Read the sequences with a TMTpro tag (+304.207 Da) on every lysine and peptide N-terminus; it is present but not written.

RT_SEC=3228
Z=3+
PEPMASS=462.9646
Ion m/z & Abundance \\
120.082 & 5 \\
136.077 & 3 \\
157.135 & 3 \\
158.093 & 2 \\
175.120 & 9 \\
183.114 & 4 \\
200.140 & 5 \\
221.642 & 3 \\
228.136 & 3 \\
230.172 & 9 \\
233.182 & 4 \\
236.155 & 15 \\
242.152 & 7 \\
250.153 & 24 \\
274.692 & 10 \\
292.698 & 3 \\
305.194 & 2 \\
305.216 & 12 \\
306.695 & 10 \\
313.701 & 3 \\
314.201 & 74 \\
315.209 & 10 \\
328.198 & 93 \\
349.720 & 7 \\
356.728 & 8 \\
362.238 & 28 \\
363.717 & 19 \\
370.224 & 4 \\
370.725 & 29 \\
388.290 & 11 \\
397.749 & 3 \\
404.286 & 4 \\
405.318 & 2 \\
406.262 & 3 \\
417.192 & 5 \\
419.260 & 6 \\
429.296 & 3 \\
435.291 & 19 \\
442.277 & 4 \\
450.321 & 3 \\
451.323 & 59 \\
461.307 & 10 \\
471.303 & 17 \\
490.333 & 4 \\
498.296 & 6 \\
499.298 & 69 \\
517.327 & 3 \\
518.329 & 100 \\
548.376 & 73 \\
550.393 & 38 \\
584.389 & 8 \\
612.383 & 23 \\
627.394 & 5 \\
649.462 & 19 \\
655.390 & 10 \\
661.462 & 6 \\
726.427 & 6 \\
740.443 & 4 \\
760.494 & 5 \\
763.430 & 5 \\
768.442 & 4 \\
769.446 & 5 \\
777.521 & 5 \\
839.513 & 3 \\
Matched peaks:
  451.323 y1 +K
  548.376 y2 +P
  274.692 y2^2+
  661.462 y3 +L
  404.286 b1 +V
  461.307 b2 +G
  518.329 b3 +G
  655.390 b4 +H
  328.198 b4^2+
  726.427 b5 +A
  363.717 b5^2+
  839.513 b6 +L
  490.333 a3
  627.394 a4
  305.216 intact tag
Putative peptide: VGGHALPK (99%)
Chemical formula: C51[13C]14H109N13[15N]4O15
Precursor error: +5.7 ppm
Matched intensity: 43%
Order taken from the database: none
Probable co-eluting peptide: GHLQVVK [z=3] - b2 499.298, y2 550.393, b3 612.383, y3 649.462, b4 740.443, y4 777.521

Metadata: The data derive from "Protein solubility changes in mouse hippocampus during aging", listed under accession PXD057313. This sample is of Mus musculus origin. Experimental condition: run type: fraction series; material: hippocampus; fraction: 8. enzyme=trypsin. How were the spectra acquired? On Orbitrap Exploris 480, using HCD.